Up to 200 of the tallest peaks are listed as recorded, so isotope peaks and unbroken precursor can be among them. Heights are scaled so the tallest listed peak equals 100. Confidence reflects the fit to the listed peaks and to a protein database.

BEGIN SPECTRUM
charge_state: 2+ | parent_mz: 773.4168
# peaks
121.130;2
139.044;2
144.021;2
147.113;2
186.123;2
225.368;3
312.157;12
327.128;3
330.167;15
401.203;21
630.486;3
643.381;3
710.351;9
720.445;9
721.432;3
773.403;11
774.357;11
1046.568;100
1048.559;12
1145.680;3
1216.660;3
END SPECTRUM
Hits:
  DTIAVPNN[+0.9840]GYVIIR: doubtful
Observed mass: 1544.819 Da
Marked peaks: 720.445 is y6; 1046.568 is y9; 1216.660 is y11; 330.167 is b3; 401.203 is b4; 312.157 is b3-18

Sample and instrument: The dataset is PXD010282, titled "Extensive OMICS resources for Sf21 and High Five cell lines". The study covers Spodoptera frugiperda and Trichoplusia ni. Proteins were digested with trypsin. Charge deconvolution was applied to those fragments whose charge was readable.